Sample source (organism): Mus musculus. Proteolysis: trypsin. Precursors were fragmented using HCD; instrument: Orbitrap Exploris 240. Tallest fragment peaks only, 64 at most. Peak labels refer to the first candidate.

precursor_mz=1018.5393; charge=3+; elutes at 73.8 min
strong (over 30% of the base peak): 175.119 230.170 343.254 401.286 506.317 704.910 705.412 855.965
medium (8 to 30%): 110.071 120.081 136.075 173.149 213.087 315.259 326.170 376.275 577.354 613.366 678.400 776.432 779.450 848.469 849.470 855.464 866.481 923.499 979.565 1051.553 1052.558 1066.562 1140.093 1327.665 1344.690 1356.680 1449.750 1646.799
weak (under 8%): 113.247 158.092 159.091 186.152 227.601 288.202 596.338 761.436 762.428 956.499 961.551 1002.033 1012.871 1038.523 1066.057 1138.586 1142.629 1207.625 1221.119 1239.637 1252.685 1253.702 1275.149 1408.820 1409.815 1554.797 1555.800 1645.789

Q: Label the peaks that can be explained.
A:
175.119 y1 +R
288.202 y2 +I
401.286 y3 +L
613.366 y5 +PD
776.432 y6 +Y
923.499 y7 +F
1051.553 y8 +Q
1408.820 y9 +K[+229.1629]
704.910 y9^2
762.428 y10^2 +D
855.464 y11^2 +W
956.499 y13^2 +SD
343.254 b1 +[+229.1629]-L
506.317 b2 +Y
577.354 b3 +A
678.400 b4 +T
779.450 b5 +T
866.481 b6 +S
979.565 b7 +L
1142.629 b8 +Y
1344.690 b10 +SD
1645.789 b12 +WD
1002.033 b13^2 +K[+229.1629]
1066.057 b14^2 +Q
1221.119 b16^2 +FY
158.092 y1-NH3
596.338 y5-NH3
761.436 b5-H2O
848.469 b6-H2O
961.551 b7-H2O
315.259 a1
1012.871 parent-NH3^3
213.087 internal PD
326.170 internal PDL
120.081 imm F
136.075 imm Y
159.091 imm W
230.170 whole tag
705.412 y9^2 isotope
849.470 b6-H2O isotope
855.965 y11^2 isotope
1052.558 y8 isotope
1066.562 b14^2 isotope
1409.815 y9 isotope
1646.799 b12 isotope

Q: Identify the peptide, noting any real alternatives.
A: [+229.1629]-LYATTSLYSDWDK[+229.1629]QFYPDLIR (prob. 0.99)

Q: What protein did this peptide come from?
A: Selenium-binding protein 2 (Selenbp2, Q63836), residues 399 to 419.

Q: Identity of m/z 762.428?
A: The ion y10^2 accounts for m/z 762.428: the last 10 residues (DKQFYPDLIR), charge 2+.

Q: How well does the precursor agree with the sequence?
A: m/z calculated: 1018.5390. Resulting error: +0.3 ppm.